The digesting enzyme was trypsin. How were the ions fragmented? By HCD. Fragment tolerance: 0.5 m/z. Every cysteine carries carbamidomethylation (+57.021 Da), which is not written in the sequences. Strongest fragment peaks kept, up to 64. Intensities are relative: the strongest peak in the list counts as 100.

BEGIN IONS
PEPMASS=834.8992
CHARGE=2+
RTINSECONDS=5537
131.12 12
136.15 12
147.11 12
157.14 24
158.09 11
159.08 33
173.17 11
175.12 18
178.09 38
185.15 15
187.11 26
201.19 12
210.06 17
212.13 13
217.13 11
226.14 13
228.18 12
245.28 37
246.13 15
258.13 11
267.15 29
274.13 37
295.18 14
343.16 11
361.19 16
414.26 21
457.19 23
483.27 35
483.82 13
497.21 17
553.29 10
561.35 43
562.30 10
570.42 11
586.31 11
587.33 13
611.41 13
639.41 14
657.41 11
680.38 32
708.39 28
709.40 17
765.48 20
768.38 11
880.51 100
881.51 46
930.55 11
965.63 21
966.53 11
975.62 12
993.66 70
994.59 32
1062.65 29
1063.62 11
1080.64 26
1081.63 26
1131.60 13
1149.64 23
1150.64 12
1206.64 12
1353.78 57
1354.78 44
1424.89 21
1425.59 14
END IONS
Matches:
1. FFEHFGDLSSADAIL (confidence 99%)
Theoretical neutral mass: 1667.7831 Da | Share of listed intensity explained: 51%
Fragment annotation: 245.28: y2 | 295.18: b2 | 561.35: b4 | 708.39: b5 | 765.48: b6 | 880.51: b7 | 993.66: b8 | 1080.64: b9 | 1353.78: b12 | 1424.89: b13 | 975.62: b8-H2O | 1062.65: b9-H2O | 1149.64: b10-H2O | 267.15: a2 | 680.38: a5 | 562.30: b4 M+1 | 709.40: b5 M+1 | 881.51: b7 M+1 | 994.59: b8 M+1 | 1063.62: b9-H2O M+1 | 1150.64: b10-H2O M+1 | 1354.78: b12 M+1